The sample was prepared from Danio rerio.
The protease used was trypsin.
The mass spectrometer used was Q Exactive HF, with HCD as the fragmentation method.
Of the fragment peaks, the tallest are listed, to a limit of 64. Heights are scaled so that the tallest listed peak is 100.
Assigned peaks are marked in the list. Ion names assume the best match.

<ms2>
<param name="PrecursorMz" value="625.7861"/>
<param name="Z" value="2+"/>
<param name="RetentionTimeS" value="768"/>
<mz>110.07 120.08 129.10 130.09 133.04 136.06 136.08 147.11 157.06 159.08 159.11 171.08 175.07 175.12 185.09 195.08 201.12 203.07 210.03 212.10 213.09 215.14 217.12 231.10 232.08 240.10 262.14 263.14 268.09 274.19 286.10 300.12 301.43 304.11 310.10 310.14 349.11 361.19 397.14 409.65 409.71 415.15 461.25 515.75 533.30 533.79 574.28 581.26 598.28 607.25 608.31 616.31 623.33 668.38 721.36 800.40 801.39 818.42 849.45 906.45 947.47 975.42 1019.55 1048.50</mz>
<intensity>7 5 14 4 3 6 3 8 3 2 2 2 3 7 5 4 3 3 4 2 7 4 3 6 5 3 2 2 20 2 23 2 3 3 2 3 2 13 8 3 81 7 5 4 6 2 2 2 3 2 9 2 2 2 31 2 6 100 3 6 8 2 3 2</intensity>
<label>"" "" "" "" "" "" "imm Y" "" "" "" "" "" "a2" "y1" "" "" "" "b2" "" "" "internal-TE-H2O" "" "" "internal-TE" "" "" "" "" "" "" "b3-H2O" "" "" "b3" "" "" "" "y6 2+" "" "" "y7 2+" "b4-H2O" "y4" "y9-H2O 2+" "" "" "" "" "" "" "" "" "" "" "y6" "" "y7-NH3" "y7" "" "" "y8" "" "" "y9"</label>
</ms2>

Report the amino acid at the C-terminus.
Arginine (R)

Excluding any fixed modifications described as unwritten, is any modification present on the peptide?
No.

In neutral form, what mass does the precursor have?
In daltons, 1249.558, from (m/z − 1.00728) × 2.

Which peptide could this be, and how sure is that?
{"DSTEPPYSQAR": "99%"}

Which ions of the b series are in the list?
b2 and b3.